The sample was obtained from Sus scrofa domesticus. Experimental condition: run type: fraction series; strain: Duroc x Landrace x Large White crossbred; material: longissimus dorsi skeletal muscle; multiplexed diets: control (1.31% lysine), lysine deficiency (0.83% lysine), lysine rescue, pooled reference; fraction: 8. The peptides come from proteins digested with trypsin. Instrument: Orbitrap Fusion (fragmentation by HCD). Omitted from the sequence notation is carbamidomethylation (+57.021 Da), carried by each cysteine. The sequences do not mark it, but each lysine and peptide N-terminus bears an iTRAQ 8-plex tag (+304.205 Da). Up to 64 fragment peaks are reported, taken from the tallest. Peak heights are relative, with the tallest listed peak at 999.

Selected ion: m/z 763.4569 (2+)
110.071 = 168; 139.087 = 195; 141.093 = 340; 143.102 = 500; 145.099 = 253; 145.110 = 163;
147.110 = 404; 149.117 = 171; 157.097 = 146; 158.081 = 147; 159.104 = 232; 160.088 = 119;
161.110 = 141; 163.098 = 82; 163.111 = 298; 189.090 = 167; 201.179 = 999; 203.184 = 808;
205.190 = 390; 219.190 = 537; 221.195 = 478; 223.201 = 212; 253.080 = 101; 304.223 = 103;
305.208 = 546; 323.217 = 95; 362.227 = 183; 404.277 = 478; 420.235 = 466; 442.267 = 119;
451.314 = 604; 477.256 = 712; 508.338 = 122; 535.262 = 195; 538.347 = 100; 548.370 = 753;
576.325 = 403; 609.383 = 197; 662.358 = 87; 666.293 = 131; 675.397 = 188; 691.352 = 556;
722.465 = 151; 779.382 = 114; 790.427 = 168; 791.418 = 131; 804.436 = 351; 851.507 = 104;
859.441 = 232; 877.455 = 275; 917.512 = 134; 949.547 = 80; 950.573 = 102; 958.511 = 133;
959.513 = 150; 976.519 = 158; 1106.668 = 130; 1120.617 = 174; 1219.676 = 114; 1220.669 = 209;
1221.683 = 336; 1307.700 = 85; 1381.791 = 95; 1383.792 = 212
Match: DGVVEITGK (99%)
Modified residues: only the fixed ones
Formula: C53[13C]14H116N16[15N]2O21
Theoretical neutral mass: 1524.8973 Da
Mass error: +1.3 ppm
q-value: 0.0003
Observed mass: 1524.899 Da
Peaks accounted for:
110.071 = 168 <?>; 139.087 = 195 <?>; 141.093 = 340 <?>; 143.102 = 500 <?>; 145.099 = 253 <?>; 145.110 = 163 <?>;
147.110 = 404 <?>; 149.117 = 171 <?>; 157.097 = 146 <?>; 158.081 = 147 <?>; 159.104 = 232 <?>; 160.088 = 119 <?>;
161.110 = 141 <?>; 163.098 = 82 <?>; 163.111 = 298 <?>; 189.090 = 167 <?>; 201.179 = 999 <?>; 203.184 = 808 <?>;
205.190 = 390 <?>; 219.190 = 537 <?>; 221.195 = 478 <?>; 223.201 = 212 <?>; 253.080 = 101 <?>; 304.223 = 103 <?>;
305.208 = 546 <cleaved tag>; 323.217 = 95 <?>; 362.227 = 183 <?>; 404.277 = 478 <?>; 420.235 = 466 <b1>; 442.267 = 119 <?>;
451.314 = 604 <y1>; 477.256 = 712 <b2>; 508.338 = 122 <y2>; 535.262 = 195 <?>; 538.347 = 100 <?>; 548.370 = 753 <?>;
576.325 = 403 <b3>; 609.383 = 197 <y3>; 662.358 = 87 <?>; 666.293 = 131 <?>; 675.397 = 188 <b4>; 691.352 = 556 <?>;
722.465 = 151 <y4>; 779.382 = 114 <?>; 790.427 = 168 <?>; 791.418 = 131 <?>; 804.436 = 351 <b5>; 851.507 = 104 <y5>;
859.441 = 232 <?>; 877.455 = 275 <?>; 917.512 = 134 <b6>; 949.547 = 80 <?>; 950.573 = 102 <y6>; 958.511 = 133 <?>;
959.513 = 150 <?>; 976.519 = 158 <?>; 1106.668 = 130 <y8>; 1120.617 = 174 <?>; 1219.676 = 114 <?>; 1220.669 = 209 <?>;
1221.683 = 336 <?>; 1307.700 = 85 <?>; 1381.791 = 95 <?>; 1383.792 = 212 <?>